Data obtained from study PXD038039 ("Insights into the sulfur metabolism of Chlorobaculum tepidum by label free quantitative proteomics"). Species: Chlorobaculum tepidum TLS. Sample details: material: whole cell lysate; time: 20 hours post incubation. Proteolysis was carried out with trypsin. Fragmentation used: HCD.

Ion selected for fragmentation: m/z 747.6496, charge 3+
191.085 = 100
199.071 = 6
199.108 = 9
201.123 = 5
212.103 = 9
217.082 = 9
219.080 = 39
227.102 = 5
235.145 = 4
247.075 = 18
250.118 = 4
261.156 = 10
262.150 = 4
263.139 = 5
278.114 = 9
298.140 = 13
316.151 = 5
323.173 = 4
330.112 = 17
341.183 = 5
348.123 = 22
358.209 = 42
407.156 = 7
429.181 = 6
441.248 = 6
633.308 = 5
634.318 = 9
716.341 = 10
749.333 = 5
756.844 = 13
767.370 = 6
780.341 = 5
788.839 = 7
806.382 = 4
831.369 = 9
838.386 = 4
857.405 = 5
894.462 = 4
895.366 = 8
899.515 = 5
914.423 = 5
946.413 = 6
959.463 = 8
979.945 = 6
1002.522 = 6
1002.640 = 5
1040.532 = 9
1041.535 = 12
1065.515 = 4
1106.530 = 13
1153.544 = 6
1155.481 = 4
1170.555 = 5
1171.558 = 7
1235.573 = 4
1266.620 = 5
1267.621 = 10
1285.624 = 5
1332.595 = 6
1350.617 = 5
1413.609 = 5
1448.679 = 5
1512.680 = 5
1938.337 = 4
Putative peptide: SMMDTVYNEFKDM[+15.9949]QM[+15.9949]PNK
Estimated confidence: secure
Calculated monoisotopic mass: 2239.9258 Da; Mass error: +0.5 ppm; Bond coverage: 10 of 17; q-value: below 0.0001; Stretches of unproven order: S1-M2, D4-T5, N8-K11, Q14-M15, N17-K18
Matched peaks:
191.085 = 100 (a2)
199.071 = 6 (none)
199.108 = 9 (none)
201.123 = 5 (none)
212.103 = 9 (none)
217.082 = 9 (none)
219.080 = 39 (b2)
227.102 = 5 (none)
235.145 = 4 (none)
247.075 = 18 (none)
250.118 = 4 (none)
261.156 = 10 (y2)
262.150 = 4 (none)
263.139 = 5 (none)
278.114 = 9 (none)
298.140 = 13 (internal-DTV-H2O)
316.151 = 5 (internal-DTV)
323.173 = 4 (none)
330.112 = 17 (internal-MDT-H2O)
341.183 = 5 (y3-NH3)
348.123 = 22 (internal-MDT)
358.209 = 42 (y3)
407.156 = 7 (internal-YNE)
429.181 = 6 (none)
441.248 = 6 (y4-CH4SO)
633.308 = 5 (y5)
634.318 = 9 (none)
716.341 = 10 (y6-CH4SO)
749.333 = 5 (none)
756.844 = 13 (y12-CH4SO^2+)
767.370 = 6 (none)
780.341 = 5 (y6)
788.839 = 7 (y12^2+)
806.382 = 4 (y13-CH4SO^2+)
831.369 = 9 (y7-CH4SO)
838.386 = 4 (y13^2+)
857.405 = 5 (none)
894.462 = 4 (none)
895.366 = 8 (y7)
899.515 = 5 (none)
914.423 = 5 (none)
946.413 = 6 (y15^2+)
959.463 = 8 (y8-CH4SO)
979.945 = 6 (none)
1002.522 = 6 (none)
1002.640 = 5 (none)
1040.532 = 9 (none)
1041.535 = 12 (none)
1065.515 = 4 (none)
1106.530 = 13 (y9-CH4SO)
1153.544 = 6 (none)
1155.481 = 4 (none)
1170.555 = 5 (none)
1171.558 = 7 (none)
1235.573 = 4 (y10-CH4SO)
1266.620 = 5 (none)
1267.621 = 10 (none)
1285.624 = 5 (none)
1332.595 = 6 (none)
1350.617 = 5 (none)
1413.609 = 5 (y11)
1448.679 = 5 (none)
1512.680 = 5 (y12-CH4SO)
1938.337 = 4 (none)